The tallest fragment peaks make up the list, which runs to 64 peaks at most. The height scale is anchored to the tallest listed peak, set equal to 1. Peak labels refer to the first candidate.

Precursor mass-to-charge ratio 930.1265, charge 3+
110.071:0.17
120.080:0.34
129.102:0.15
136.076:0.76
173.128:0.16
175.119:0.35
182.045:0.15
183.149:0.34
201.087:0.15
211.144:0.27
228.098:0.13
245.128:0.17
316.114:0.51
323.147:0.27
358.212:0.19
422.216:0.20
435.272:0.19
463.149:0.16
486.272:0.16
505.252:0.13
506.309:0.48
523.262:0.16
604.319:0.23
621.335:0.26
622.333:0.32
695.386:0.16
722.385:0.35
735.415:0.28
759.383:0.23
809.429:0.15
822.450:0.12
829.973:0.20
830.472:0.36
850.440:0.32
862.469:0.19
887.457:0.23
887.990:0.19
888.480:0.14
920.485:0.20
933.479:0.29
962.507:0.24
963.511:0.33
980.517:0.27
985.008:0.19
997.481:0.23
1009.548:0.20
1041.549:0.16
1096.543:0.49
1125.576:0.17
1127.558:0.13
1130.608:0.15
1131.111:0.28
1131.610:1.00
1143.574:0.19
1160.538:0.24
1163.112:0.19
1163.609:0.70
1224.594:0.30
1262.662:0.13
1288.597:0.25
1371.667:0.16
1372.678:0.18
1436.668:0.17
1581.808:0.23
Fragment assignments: 110.071 immonium H | 120.080 immonium F | 136.076 immonium Y | 175.119 y1 | 183.149 int(PL-CO) | 211.144 int(PL) | 323.147 b3 | 358.212 int(PLF) | 422.216 b4 | 435.272 y3 | 486.272 int(PLFQ) | 505.252 b5-H2O | 506.309 y4 | 523.262 b5 | 604.319 b6-H2O | 621.335 y5 | 622.333 b6 | 722.385 y6 | 735.415 b7 | 822.450 b8 | 850.440 y7 | 887.457 b16-H2O++ | 933.479 y8-CH4SO | 962.507 b10-H2O | 980.517 b10 | 997.481 y8 | 1096.543 y9-CH4SO | 1125.576 b11-H2O | 1143.574 b11 | 1160.538 y9 | 1224.594 y10-CH4SO | 1288.597 y10 | 1371.667 y11-CH4SO | 1372.678 y11-CH4SO isotope | 1581.808 y13-CH4SO
Best match: GQHVTVISGTYPLFQYM[+15.9949]QTDAFIR
Confidence in the match: secure, 99%
Molecular formula: C127H190N32O37S; Theoretical neutral mass: 2787.3690 Da; Precursor mass error: -4.1 ppm; Share of listed intensity explained: 57%; Cleavages seen: 17 of 23; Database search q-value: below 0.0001

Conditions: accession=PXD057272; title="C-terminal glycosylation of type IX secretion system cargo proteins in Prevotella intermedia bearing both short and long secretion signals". This sample is of Prevotella intermedia ATCC 25611 = DSM 20706 origin. Experimental condition: strain: ATCC 25611; medium: brain-heart infusion and tryptic soy broth with hemin, vitamin K and cysteine; time: 24 h growth. The enzyme used for digestion was trypsin. Acquired on Orbitrap Fusion Lumos.